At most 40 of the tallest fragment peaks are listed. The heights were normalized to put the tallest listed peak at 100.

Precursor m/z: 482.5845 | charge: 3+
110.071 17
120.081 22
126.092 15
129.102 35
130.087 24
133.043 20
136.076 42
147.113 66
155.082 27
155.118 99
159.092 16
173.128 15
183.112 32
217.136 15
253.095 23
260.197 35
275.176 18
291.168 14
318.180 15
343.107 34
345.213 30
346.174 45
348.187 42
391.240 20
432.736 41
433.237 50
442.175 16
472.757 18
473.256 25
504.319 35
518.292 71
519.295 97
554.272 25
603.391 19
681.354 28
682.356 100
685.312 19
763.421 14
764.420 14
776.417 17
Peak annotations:
147.113,y1 +K
776.417,y7
129.102,y1-H2O
130.087,y1-NH3
159.092,imm(W)
Suggested sequence: NQWQLSADDLKK (tentative); GPWESSDRSALLK (doubtful)
Different peptides fit this precursor.
Observed mass: 1444.732 Da
Likely also present: QAC(+57.02)VLMIK (2+), giving y2 260.197, y3 391.240, y4 504.319, y5 603.391, y6 763.421

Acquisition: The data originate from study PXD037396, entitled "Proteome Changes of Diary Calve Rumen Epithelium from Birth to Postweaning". Organism of origin: Bos taurus. Sample conditions: strain: Holstein; material: rumen epithelium. The enzyme used for digestion was trypsin. MS instrument: Q Exactive HF | fragmentation: HCD.